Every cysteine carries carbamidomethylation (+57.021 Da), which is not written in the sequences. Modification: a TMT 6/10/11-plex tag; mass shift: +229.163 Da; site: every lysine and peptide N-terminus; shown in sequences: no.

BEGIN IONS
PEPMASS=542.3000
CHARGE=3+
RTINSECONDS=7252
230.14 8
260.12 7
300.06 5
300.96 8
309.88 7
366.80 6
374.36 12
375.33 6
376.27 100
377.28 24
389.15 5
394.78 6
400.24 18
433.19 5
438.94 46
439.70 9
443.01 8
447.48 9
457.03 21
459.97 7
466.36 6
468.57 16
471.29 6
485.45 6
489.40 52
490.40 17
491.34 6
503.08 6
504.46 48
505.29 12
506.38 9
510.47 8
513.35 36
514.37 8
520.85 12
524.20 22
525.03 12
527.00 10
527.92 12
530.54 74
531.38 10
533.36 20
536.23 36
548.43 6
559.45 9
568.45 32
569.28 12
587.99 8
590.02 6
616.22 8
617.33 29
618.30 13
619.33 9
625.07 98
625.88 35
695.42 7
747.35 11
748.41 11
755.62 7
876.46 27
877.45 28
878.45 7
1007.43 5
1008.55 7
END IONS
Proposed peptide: M(+15.99)ELQEMQLK selected as M+1
Estimated confidence: fairly high
Alternatives: QYIDEELEK, very low
Formula: C64[13C]8H124N14[15N]2O21S2
Share of listed intensity explained: 51%
Cleavages seen: 5 of 8
Order taken from the database: M1-Q4
Peak labels for the first candidate:
mz,ion
376.27,y(1)+
625.07,b(8)++
489.40,y(2)+
504.46,b(6)++
438.94,b(5)++
536.23,prec-H2O+++
568.45,b(7)++
617.33,y(3)+
877.45,y(5)+
876.46,b(5)+
490.40,y(2)+ M+1
618.30,y(3)+ M+1
374.36,b(4)++
747.35,b(4)+
559.45,b(7)-H2O++
878.45,y(5)+ M+1
471.29,y(2)-H2O+
1007.43,b(6)+

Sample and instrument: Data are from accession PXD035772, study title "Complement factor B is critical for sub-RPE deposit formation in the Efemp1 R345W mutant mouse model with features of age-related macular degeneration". The sample is from Mus musculus. The digest was prepared with trypsin. Instrument = Orbitrap Fusion Lumos; fragmentation = CID. Fragments were measured at unit resolution, so match them within 0.5 m/z.